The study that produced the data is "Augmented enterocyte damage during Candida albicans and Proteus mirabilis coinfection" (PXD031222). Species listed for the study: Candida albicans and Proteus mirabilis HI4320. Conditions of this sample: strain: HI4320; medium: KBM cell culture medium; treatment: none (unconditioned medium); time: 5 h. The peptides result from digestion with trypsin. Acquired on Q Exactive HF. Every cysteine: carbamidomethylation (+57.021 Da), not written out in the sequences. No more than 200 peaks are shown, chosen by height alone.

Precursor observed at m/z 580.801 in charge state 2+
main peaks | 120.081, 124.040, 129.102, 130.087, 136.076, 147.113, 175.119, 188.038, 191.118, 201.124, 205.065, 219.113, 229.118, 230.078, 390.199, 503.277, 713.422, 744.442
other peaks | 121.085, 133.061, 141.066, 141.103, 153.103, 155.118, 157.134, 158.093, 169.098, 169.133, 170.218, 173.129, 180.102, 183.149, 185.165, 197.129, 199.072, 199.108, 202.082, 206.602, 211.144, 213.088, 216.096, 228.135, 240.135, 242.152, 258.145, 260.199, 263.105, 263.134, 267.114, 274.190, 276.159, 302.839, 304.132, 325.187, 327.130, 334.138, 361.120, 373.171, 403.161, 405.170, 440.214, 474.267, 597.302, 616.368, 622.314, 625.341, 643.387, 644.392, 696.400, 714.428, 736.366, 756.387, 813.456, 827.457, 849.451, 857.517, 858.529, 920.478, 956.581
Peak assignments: 120.081 immonium F; 121.085 immonium F M+1; 129.102 y1-H2O; 130.087 y1-NH3; 147.113 y1; 191.118 a2; 219.113 b2; 258.145 y2-H2O; 276.159 y2; 325.187 int NPL; 327.130 int DNP; 334.138 b3; 373.171 y3-NH3; 390.199 y3; 440.214 int DNPL; 616.368 y5; 696.400 y6-NH3; 713.422 y6; 714.428 y6 M+1; 827.457 y7
Leading candidate: AFDNPLLNEK (high)
Modifications: none
Chemical formula: C52H81N13O17
Protein: Hydrogenase formation protein (hypE, B4F2X6)
Order not shown by the fragments: A1-F2